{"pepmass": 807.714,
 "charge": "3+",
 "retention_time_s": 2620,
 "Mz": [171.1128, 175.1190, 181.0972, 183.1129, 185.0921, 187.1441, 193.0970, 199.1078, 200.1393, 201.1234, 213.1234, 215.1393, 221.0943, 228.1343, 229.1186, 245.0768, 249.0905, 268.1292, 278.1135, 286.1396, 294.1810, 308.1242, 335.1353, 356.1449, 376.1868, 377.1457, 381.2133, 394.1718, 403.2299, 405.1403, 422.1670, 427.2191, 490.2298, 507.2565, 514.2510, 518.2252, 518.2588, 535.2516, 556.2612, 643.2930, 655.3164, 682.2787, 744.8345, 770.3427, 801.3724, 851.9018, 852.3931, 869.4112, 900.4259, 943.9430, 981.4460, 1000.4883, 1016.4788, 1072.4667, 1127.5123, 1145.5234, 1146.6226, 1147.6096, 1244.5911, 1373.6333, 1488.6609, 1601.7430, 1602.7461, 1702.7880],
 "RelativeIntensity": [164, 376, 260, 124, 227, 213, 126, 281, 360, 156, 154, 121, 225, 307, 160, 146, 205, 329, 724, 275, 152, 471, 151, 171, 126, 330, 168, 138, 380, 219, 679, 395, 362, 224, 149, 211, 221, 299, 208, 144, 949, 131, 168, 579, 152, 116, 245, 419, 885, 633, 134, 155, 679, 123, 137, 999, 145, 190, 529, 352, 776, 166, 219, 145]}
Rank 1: SGYNISPTIDEVEFVDHDVER (prob. 0.99)
Modified residues: none
Matched intensity: 87%
Bond coverage: 17 of 20
Measured neutral mass: 2420.120 Da
Order taken from the database: S1-Y3, V19-E20
Labelled peaks: 171.1128 internal-PT-CO, 175.1190 y(1), 181.0972 internal-PT-H2O, 183.1129 internal-IS-H2O, 185.0921 internal-SP, 187.1441 internal-TI-CO, 193.0970 internal-GY-CO, 199.1078 internal-PT, 200.1393 internal-NI-CO, 201.1234 internal-IS, 215.1393 internal-TI, 221.0943 internal-GY, 228.1343 internal-NI, 229.1186 internal-ID, 245.0768 internal-DE, 268.1292 internal-SPT-H2O, 278.1135 internal-YN, 286.1396 internal-SPT, 308.1242 b(3), 335.1353 internal-GYN, 376.1868 internal-VEF, 394.1718 a(4), 403.2299 y(3), 405.1403 b(4)-NH3, 422.1670 b(4), 427.2191 internal-PTID, 507.2565 a(5), 518.2252 b(5)-NH3, 518.2588 y(4), 535.2516 b(5), 556.2612 internal-PTIDE, 655.3164 y(5), 744.8345 y(12)²⁺, 770.3427 y(6), 801.3724 y(13)²⁺, 851.9018 y(14)²⁺, 852.3931 y(7)-NH3, 869.4112 y(7), 900.4259 y(15)²⁺, 943.9430 y(16)²⁺, 1000.4883 y(17)²⁺, 1016.4788 y(8), 1127.5123 y(9)-H2O, 1145.5234 y(9), 1244.5911 y(10), 1373.6333 y(11), 1488.6609 y(12), 1601.7430 y(13), 1602.7461 y(13) iso1, 1702.7880 y(14)

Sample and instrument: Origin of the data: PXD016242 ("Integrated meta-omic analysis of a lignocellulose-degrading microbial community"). Recorded for this sample: organism: SEM1b microbial consortium (Ruminiclostridium thermocellum, Coprothermobacter proteolyticus, Methanothermobacter thermautotrophicus and others); material: cells from culture; medium: spruce cellulose medium; time: 23 h. The peptides come from proteins digested with trypsin. Fragmentation: HCD; instrument: Q Exactive.